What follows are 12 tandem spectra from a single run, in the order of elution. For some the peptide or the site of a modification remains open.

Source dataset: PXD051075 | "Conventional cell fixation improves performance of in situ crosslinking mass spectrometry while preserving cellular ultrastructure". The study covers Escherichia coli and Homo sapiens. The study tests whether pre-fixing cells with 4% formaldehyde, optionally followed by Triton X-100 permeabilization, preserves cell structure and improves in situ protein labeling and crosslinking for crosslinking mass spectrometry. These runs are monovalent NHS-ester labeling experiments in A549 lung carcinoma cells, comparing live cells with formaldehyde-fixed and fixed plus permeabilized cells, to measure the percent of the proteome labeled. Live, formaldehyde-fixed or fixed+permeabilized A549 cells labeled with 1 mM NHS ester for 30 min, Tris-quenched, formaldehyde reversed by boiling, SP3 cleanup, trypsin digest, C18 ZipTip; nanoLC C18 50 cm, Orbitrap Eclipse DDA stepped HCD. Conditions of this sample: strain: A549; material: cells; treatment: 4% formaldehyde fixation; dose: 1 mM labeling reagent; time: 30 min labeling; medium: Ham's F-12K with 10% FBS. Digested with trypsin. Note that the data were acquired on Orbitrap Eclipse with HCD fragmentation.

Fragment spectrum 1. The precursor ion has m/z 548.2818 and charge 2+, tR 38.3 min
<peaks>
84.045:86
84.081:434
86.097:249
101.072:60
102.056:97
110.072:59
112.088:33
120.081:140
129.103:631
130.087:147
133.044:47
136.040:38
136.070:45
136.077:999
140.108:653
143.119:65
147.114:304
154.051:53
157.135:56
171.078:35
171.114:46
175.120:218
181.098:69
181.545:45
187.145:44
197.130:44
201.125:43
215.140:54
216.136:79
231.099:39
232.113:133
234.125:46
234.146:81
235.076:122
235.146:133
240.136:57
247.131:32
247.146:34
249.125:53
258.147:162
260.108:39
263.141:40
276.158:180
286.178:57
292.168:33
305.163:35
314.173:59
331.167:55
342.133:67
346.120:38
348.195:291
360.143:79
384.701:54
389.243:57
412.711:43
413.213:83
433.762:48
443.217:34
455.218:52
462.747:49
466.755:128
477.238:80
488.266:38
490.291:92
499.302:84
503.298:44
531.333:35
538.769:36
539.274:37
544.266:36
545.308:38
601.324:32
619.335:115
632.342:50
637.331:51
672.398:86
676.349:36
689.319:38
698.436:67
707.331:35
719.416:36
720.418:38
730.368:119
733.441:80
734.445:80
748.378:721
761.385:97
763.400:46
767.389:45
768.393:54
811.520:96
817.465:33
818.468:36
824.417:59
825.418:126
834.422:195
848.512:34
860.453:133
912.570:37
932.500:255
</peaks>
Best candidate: YK[Propionyl]EETIEK, 0.90
Modifications: propionylation on K2; Theoretical neutral mass: 1094.5496 Da; Mass error: -0.5 ppm; Bond coverage: 7 of 7; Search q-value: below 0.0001; Species: Homo sapiens; Measured neutral mass: 1094.549 Da
Annotated peaks: 84.045 imm E-H2O; 84.081 imm K-NH3; 86.097 imm L/I; 102.056 imm E; 129.103 y(1)-H2O; 130.087 y(1)-NH3; 136.077 imm Y; 147.114 y(1); 258.147 y(2)-H2O; 276.158 y(2); 331.167 b(2)-NH3; 342.133 EET-H2O internal; 348.195 b(2); 360.143 EET internal; 389.243 y(3); 443.217 K[Propionyl]EE internal; 466.755 y(7)++; 477.238 b(3); 490.291 y(4); 544.266 K[Propionyl]EET internal; 601.324 y(5)-H2O; 619.335 y(5); 689.319 b(5)-H2O; 707.331 b(5); 730.368 y(6)-H2O; 748.378 y(6); 932.500 y(7)

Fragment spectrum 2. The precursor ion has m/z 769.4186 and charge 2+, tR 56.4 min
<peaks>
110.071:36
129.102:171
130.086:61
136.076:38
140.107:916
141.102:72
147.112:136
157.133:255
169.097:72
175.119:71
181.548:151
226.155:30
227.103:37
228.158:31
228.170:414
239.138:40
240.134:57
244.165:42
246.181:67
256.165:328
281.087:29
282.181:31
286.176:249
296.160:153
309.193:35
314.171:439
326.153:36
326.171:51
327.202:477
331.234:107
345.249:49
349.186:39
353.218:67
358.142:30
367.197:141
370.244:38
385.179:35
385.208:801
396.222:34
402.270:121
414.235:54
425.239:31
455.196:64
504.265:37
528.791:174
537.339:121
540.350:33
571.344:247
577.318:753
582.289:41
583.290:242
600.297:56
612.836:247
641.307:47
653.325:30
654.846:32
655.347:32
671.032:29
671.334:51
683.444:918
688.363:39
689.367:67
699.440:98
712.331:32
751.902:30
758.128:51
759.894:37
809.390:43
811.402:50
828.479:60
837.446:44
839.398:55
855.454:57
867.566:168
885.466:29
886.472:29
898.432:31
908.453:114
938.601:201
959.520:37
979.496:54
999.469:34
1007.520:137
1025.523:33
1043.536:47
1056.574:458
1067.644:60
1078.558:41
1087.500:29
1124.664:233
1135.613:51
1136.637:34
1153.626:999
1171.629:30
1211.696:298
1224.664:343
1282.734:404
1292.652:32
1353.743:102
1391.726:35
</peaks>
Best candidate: K[Propionyl]EAPPMEKPEVVK, 0.90
Modifications: propionylation on K1; Theoretical neutral mass: 1536.8222 Da; Mass error: +0.3 ppm; Bond coverage: 10 of 12; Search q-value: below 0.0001; Species: Homo sapiens; Measured neutral mass: 1536.823 Da
Annotated peaks: 129.102 y(1)-H2O; 130.086 y(1)-NH3; 141.102 AP-CO internal; 147.112 y(1); 157.133 a(1); 169.097 AP internal; 226.155 KP internal; 227.103 PE internal; 228.170 y(2)-H2O; 246.181 y(2); 286.176 a(2); 296.160 b(2)-H2O; 314.171 b(2); 326.153 PPM internal; 326.171 PEV internal; 345.249 y(3); 358.142 PME internal; 367.197 b(3)-H2O; 385.208 b(3); 425.239 PEVV internal; 455.196 PPME internal; 528.791 y(9)++; 571.344 y(5); 577.318 y(10)++; 583.290 PPMEK internal; 612.836 y(11)++; 699.440 y(6); 712.331 PMEKPE internal; 811.402 a(7); 828.479 y(7); 839.398 b(7); 959.520 y(8); 1056.574 y(9); 1135.613 y(10)-H2O; 1153.626 y(10); 1224.664 y(11); 1292.652 b(11); 1391.726 b(12)

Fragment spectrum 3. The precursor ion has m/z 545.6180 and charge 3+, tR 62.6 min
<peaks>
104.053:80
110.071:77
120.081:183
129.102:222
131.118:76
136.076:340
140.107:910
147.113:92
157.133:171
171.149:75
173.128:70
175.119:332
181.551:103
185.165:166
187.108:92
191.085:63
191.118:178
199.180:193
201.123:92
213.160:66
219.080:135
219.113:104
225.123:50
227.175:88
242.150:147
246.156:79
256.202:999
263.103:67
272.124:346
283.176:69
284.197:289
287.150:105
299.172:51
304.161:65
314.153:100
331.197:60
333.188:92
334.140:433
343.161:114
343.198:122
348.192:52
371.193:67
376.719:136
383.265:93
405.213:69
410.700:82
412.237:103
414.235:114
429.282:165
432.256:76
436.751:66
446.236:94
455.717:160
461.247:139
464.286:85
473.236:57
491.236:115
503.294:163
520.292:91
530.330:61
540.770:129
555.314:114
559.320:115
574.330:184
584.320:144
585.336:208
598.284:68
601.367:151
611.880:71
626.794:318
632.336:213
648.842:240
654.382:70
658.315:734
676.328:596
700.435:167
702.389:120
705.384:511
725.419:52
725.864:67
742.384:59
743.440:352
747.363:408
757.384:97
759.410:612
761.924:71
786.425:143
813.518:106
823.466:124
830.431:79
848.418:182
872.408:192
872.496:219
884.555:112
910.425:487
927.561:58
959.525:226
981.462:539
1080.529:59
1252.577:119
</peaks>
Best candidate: K[Propionyl]VVGDVAYDEAKER, 0.85; none of these, 0.15
Modifications: propionylation on K1; Theoretical neutral mass: 1633.8312 Da; Mass error: +0.6 ppm; Bond coverage: 13 of 13; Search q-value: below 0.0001; Species: Homo sapiens; Measured neutral mass: 1633.832 Da
Annotated peaks: 136.076 imm Y; 157.133 a(1); 175.119 y(1); 256.202 a(2); 272.124 VGD internal; 284.197 b(2); 304.161 y(2); 343.161 GDVA internal; 371.193 VVGD internal; 383.265 b(3); 432.256 y(3); 455.717 y(7)++; 491.236 y(8)++; 503.294 y(4); 540.770 y(9)++; 555.314 b(5); 598.284 y(10)++; 626.794 y(11)++; 632.336 y(5); 654.382 b(6); 676.328 y(12)++; 725.419 b(7); 725.864 y(13)++; 747.363 y(6); 910.425 y(7); 981.462 y(8); 1080.529 y(9); 1252.577 y(11)

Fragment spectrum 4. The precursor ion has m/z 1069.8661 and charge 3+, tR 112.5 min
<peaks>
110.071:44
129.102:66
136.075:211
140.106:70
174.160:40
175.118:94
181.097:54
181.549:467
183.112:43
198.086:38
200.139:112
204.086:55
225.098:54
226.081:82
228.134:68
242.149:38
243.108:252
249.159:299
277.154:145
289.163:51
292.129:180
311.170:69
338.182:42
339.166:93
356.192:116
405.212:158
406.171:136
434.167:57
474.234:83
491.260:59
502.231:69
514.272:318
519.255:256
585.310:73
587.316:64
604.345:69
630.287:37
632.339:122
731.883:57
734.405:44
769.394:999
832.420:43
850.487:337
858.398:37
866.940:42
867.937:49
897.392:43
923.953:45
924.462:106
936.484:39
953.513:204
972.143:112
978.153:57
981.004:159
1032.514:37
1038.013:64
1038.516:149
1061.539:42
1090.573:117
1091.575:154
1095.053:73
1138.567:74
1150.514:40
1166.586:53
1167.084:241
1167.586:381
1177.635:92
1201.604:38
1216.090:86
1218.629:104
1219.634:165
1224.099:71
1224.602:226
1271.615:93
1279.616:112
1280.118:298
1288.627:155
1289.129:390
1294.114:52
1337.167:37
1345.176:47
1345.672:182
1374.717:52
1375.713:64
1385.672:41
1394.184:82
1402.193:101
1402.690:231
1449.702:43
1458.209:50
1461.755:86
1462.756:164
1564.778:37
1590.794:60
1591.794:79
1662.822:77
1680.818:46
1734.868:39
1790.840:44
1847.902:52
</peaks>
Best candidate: IYQNIQDGSLDLNAAESGVQHK[Carbamidomethyl]PSAPQGGR, 0.55; IYQNIQDGSLDLNAAESGVQH[Carbamidomethyl]KPSAPQGGR, 0.20; none of these, 0.25
Positional isomers that this scan does not fully resolve.
Measured neutral mass: 3206.576 Da
Annotated peaks under the best match: 110.071 imm H; 136.075 imm Y; 175.118 y(1); 200.139 NI-CO internal; 228.134 NI internal; 242.149 IQ internal; 243.108 QN internal; 249.159 a(2); 277.154 b(2); 289.163 y(3); 292.129 YQ internal; 356.192 QNI internal; 405.212 b(3); 406.171 YQN internal; 491.260 a(4); 502.231 b(4)-NH3; 514.272 y(5); 519.255 b(4); 585.310 y(6); 604.345 a(5); 632.339 b(5); 731.883 y(14)++; 769.394 y(8); 858.398 b(7)-NH3; 924.462 y(18)++; 936.484 y(9)-H2O; 981.004 y(19)++; 1038.516 y(20)++; 1091.575 y(10); 1095.053 y(21)++; 1138.567 y(22)++; 1167.084 y(23)++; 1167.586 y(23)++ iso1; 1201.604 y(11)-H2O; 1216.090 y(24)-NH3++; 1219.634 y(11); 1224.602 y(24)++; 1279.616 y(25)-H2O++; 1280.118 y(25)-NH3++; 1288.627 y(25)++; 1289.129 y(25)++ iso1; 1345.176 y(26)++; 1375.713 y(13); 1402.193 y(27)++; 1402.690 y(27)++ iso1; 1462.756 y(14); 1591.794 y(15); 1662.822 y(16); 1847.902 y(18)

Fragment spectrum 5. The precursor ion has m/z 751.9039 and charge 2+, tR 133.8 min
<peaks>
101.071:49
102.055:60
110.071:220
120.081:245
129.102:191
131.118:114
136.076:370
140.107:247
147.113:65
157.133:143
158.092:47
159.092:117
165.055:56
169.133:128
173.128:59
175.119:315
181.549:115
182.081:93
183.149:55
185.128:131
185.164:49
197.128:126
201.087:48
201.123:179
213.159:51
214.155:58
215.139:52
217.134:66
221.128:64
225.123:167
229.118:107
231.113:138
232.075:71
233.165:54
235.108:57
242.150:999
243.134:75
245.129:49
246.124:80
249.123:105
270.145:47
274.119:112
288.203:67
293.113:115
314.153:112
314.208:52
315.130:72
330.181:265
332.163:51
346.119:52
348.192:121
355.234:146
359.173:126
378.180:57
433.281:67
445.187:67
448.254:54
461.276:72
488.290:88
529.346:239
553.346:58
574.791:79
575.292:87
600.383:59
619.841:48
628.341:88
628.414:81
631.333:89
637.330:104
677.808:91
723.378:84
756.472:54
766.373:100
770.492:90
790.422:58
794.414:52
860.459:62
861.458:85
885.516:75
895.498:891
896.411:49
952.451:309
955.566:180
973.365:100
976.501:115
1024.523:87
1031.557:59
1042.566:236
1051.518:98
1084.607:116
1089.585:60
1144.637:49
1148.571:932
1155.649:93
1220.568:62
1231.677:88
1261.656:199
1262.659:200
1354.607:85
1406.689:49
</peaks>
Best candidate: LQLPVWEYK[Propionyl]DR, 0.85; none of these, 0.15
Modifications: propionylation on K9; Theoretical neutral mass: 1501.7929 Da; Mass error: +0.2 ppm; Bond coverage: 7 of 10; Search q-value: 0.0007; Species: Homo sapiens; Measured neutral mass: 1501.793 Da
Annotated peaks: 101.071 imm Q; 102.055 imm E; 136.076 imm Y; 158.092 y(1)-NH3; 159.092 imm W; 175.119 y(1); 214.155 a(2); 225.123 b(2)-NH3; 242.150 b(2); 355.234 b(3); 574.791 y(8)++; 575.292 y(8)++ iso1; 631.333 y(9)++; 637.330 y(4); 766.373 y(5); 952.451 y(6); 1051.518 y(7); 1148.571 y(8); 1261.656 y(9); 1262.659 y(9) iso1

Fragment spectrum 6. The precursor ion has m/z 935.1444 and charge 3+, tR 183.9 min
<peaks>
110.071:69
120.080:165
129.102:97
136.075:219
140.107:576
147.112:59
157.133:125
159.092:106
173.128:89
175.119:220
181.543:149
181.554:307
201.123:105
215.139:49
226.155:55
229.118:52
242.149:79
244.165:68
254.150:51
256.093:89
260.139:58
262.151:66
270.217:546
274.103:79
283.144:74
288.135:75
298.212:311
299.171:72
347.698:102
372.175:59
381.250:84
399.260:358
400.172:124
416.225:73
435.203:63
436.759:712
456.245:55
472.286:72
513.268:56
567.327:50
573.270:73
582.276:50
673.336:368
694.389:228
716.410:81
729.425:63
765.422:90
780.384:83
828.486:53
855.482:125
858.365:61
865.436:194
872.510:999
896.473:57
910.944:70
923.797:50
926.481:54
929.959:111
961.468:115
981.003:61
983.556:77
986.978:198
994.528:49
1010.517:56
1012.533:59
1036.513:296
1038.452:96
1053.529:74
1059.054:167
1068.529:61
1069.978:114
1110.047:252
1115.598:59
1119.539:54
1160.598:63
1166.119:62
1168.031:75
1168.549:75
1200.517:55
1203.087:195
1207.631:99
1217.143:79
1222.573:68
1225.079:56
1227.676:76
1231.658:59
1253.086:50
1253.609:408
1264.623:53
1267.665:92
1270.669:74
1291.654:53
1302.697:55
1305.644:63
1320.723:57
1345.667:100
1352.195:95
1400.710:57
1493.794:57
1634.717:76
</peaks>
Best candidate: K[Propionyl]LTWFVNEGLVDGWDDPRFPTVR, 0.90
Modifications: propionylation on K1; Theoretical neutral mass: 2802.4129 Da; Mass error: -0.6 ppm; Bond coverage: 12 of 22; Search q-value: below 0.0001; Species: Homo sapiens; Measured neutral mass: 2802.411 Da
Annotated peaks: 120.080 imm F; 157.133 a(1); 159.092 imm W; 173.128 TV-CO internal; 175.119 y(1); 201.123 TV internal; 215.139 LT internal; 260.139 TW-CO internal; 270.217 a(2); 288.135 TW internal; 298.212 b(2); 381.250 b(3)-H2O; 399.260 b(3); 435.203 TWF internal; 436.759 y(7)++; 472.286 y(4); 567.327 b(4)-H2O; 673.336 y(11)++; 780.384 y(13)++; 855.482 y(7)-NH3; 865.436 y(15)++; 872.510 y(7); 929.959 y(16)++; 986.978 y(17)++; 1036.513 y(18)++; 1110.047 y(19)++; 1203.087 y(20)++; 1253.609 y(21)++; 1345.667 y(11)

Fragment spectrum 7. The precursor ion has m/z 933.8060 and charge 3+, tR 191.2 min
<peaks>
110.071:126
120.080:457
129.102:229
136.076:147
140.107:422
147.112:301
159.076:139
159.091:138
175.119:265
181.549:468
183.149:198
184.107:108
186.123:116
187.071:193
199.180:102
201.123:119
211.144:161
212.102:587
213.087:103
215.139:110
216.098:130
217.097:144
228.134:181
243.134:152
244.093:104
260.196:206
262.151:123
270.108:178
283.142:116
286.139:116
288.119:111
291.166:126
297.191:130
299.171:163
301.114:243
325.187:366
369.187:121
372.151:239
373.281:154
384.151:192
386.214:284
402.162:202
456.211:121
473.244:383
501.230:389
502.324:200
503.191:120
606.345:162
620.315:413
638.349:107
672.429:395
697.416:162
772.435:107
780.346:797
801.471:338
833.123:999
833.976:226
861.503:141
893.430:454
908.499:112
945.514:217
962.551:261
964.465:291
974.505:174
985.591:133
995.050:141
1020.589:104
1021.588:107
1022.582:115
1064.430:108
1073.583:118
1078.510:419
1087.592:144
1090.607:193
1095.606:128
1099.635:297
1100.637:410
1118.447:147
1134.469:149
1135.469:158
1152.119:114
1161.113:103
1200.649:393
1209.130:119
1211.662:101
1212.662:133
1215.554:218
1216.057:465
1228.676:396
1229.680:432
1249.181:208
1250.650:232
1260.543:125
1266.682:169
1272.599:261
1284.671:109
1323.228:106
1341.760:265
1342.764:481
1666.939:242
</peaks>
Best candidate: DATNVGDEGGFAPNILENK[Propionyl]EGLELLK, 0.90
Modifications: propionylation on K19; Theoretical neutral mass: 2798.3974 Da; Mass error: -0.4 ppm; Bond coverage: 15 of 25; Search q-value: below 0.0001; Species: Homo sapiens; Measured neutral mass: 2798.396 Da
Annotated peaks: 120.080 imm F; 129.102 y(1)-H2O; 147.112 y(1); 159.076 a(2); 187.071 b(2); 244.093 EGG internal; 260.196 y(2); 270.108 b(3)-H2O; 283.142 APN internal; 288.119 b(3); 325.187 PNI internal; 373.281 y(3); 384.151 b(4)-H2O; 402.162 b(4); 501.230 b(5); 502.324 y(4); 672.429 y(6); 801.471 y(7); 985.591 y(8); 1099.635 y(9); 1134.469 b(12); 1135.469 b(12) iso1; 1228.676 y(10); 1229.680 y(10) iso1; 1341.760 y(11)

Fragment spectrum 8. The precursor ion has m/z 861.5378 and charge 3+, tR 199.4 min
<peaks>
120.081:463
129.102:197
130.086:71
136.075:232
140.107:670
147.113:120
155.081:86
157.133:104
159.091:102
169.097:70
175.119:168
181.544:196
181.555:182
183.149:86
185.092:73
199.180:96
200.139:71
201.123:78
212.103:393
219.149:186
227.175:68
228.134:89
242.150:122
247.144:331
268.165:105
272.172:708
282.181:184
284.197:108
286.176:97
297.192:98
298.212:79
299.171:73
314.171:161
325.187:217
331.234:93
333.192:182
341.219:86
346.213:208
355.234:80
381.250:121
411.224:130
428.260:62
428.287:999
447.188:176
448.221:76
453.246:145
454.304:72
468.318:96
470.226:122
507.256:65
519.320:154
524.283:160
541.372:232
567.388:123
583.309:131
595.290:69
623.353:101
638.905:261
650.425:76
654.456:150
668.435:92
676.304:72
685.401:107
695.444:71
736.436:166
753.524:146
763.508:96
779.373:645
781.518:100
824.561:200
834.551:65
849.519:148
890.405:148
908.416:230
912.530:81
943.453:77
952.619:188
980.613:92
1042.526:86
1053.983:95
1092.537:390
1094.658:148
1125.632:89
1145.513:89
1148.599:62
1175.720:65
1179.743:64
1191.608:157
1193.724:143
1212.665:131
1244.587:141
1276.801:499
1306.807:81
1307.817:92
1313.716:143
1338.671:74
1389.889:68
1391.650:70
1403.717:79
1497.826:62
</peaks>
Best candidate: LLGK[Propionyl]VTIAQGGVLPNIQAVLLPK[Propionyl]K, 0.90
Modifications: propionylation on K4 and propionylation on K23; Theoretical neutral mass: 2581.5935 Da; Mass error: -0.7 ppm; Bond coverage: 20 of 23; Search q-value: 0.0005; Measured neutral mass: 2581.592 Da
Annotated peaks: 129.102 y(1)-H2O; 130.086 y(1)-NH3; 147.113 y(1); 199.180 a(2); 227.175 b(2); 268.165 TIA-H2O internal; 284.197 b(3); 286.176 TIA internal; 299.171 QAV internal; 325.187 LPN internal; 331.234 y(2); 341.219 GK[Propionyl]V internal; 355.234 LGK[Propionyl] internal; 428.287 y(3); 453.246 PNIQ internal; 454.304 LGK[Propionyl]V internal; 468.318 b(4); 519.320 b(10)++; 524.283 PNIQA internal; 541.372 y(4); 567.388 b(5); 623.353 PNIQAV internal; 638.905 y(11)++; 650.425 b(6)-H2O; 654.456 y(5); 668.435 b(6); 695.444 y(12)++; 753.524 y(6); 763.508 b(7)-H2O; 781.518 b(7); 824.561 y(7); 834.551 b(8)-H2O; 952.619 y(8); 980.613 b(9); 1094.658 b(11); 1175.720 b(12)-H2O; 1179.743 y(10); 1193.724 b(12); 1276.801 y(11); 1306.807 b(13); 1307.817 b(13) iso1; 1389.889 y(12)

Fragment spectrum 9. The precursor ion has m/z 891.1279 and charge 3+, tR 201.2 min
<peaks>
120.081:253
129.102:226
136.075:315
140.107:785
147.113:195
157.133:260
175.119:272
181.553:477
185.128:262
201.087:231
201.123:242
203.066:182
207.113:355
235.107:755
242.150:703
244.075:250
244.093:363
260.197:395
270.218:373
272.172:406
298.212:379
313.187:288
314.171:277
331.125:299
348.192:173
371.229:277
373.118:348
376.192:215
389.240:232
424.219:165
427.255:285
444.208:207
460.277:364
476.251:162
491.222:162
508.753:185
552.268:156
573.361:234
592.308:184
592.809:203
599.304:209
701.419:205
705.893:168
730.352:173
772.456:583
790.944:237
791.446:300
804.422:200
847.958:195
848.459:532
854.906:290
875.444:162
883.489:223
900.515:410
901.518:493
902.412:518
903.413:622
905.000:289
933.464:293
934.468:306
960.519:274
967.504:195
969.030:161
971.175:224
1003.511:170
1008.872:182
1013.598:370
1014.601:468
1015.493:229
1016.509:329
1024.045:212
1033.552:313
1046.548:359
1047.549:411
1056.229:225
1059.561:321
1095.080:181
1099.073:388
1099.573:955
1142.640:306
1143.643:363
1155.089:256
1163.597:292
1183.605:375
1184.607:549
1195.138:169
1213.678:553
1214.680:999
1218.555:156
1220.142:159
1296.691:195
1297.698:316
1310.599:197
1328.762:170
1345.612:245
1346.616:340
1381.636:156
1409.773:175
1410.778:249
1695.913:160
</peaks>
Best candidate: K[Propionyl]LEGDSTDLSDQIAELQAQIAELK, 0.85; none of these, 0.15
Modifications: propionylation on K1; Theoretical neutral mass: 2670.3600 Da; Mass error: +0.7 ppm; Bond coverage: 17 of 23; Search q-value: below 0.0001; Species: Homo sapiens; Measured neutral mass: 2670.362 Da
Annotated peaks: 129.102 y(1)-H2O; 147.113 y(1); 157.133 a(1); 260.197 y(2); 270.218 a(2); 298.212 b(2); 313.187 QIA internal; 314.171 IAE internal; 331.125 SDQ internal; 371.229 y(3)-H2O; 389.240 y(3); 427.255 b(3); 444.208 LSDQ internal; 460.277 y(4); 573.361 y(5); 599.304 b(5); 701.419 y(6); 772.456 y(7); 883.489 y(8)-NH3; 900.515 y(8); 902.412 b(8); 1013.598 y(9); 1014.601 y(9) iso1; 1015.493 b(9); 1142.640 y(10); 1143.643 y(10) iso1; 1213.678 y(11); 1345.612 b(12); 1346.616 b(12) iso1

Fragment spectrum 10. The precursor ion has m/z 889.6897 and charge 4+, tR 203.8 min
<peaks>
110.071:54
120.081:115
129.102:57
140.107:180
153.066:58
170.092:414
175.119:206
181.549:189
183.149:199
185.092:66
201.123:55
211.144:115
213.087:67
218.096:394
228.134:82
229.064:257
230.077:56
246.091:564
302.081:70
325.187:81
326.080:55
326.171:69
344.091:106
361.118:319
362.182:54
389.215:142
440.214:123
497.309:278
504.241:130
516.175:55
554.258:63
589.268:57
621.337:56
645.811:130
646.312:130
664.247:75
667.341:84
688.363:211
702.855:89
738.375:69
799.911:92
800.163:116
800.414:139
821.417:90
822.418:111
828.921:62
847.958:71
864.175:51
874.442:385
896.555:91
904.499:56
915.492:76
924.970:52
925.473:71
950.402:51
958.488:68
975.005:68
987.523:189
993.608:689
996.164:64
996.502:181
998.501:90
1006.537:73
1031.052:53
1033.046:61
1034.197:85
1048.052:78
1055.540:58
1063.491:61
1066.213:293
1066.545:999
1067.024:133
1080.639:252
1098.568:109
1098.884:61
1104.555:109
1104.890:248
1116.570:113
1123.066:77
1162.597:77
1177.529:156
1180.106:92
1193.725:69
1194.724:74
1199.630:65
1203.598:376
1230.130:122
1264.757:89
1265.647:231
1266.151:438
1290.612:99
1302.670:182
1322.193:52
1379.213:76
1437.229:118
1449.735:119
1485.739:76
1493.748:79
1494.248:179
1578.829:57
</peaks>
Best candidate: NMDPLNDNVATLLHQSSDRFVAELWK[Propionyl]DVDR selected as M+1, 0.40; none of these, 0.60
Measured neutral mass: 3554.730 Da (M+1 peak)
Annotated peaks: 110.071 imm H; 120.081 imm F; 175.119 y(1); 218.096 a(2); 229.064 b(2)-NH3; 246.091 b(2); 325.187 PLN internal; 326.171 DPL internal; 344.091 b(3)-NH3; 361.118 b(3); 389.215 y(3); 440.214 DPLN internal; 504.241 y(4); 554.258 PLNDN internal; 688.363 y(5); 874.442 y(6); 987.523 y(7); 1098.568 y(8)-H2O; 1116.570 y(8)

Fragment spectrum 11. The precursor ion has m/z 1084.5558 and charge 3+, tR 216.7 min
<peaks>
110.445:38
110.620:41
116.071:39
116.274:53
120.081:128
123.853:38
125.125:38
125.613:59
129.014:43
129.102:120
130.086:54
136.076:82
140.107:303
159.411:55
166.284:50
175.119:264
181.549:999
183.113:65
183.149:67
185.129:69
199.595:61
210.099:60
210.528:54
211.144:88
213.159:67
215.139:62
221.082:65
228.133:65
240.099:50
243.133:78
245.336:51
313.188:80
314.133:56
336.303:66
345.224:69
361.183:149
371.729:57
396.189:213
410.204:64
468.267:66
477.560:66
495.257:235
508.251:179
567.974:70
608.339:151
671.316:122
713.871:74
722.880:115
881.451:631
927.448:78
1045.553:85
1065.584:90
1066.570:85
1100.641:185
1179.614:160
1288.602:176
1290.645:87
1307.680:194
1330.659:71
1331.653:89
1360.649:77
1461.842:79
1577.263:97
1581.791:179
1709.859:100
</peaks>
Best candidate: EVKGDLENAFLNLVQC[Carbamidomethyl]IQNK[Carbamidomethyl]PLYFADR, 0.40; none of these, 0.60
Measured neutral mass: 3250.646 Da
Annotated peaks: 120.081 imm F; 136.076 imm Y; 175.119 y(1); 361.183 y(3); 495.257 LYFA internal; 508.251 y(4); 671.316 y(5); 713.871 b(13)-NH3++; 881.451 y(7); 1066.570 y(8); 1330.659 b(12); 1331.653 b(12) iso1; 1581.791 y(12); 1709.859 y(13)

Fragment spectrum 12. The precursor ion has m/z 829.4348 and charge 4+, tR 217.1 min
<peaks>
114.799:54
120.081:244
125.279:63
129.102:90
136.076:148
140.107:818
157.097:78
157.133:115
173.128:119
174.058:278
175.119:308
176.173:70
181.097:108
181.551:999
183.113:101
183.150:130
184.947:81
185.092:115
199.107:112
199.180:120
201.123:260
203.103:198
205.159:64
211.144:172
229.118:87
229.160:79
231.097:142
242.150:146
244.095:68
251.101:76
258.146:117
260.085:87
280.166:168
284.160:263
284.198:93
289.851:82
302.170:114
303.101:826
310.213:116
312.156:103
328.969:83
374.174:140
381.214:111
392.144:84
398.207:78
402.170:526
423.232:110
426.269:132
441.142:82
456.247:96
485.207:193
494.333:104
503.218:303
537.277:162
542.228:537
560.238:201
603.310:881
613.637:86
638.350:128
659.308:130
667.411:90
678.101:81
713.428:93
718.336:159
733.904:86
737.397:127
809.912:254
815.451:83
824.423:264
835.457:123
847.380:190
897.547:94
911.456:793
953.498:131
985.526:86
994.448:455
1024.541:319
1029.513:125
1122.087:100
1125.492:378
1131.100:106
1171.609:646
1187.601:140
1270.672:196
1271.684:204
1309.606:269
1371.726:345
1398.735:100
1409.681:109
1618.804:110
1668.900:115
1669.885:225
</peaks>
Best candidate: TTVVAQLK[Propionyl]QLQAETEPIVK[Propionyl]MFEDPETTR, 0.40; none of these, 0.60
Measured neutral mass: 3313.710 Da
Annotated peaks: 120.081 imm F; 175.119 y(1); 185.092 b(2)-H2O; 203.103 b(2); 284.160 b(3)-H2O; 302.170 b(3); 310.213 PIV internal; 392.144 FED internal; 426.269 QLK[Propionyl] internal; 494.333 PIVK[Propionyl] internal; 603.310 y(5); 713.428 b(7); 718.336 y(6); 733.904 b(13)++; 809.912 y(13)++; 847.380 y(7); 897.547 b(8); 994.448 y(8); 1125.492 y(9); 1309.606 y(10); 1618.804 y(13)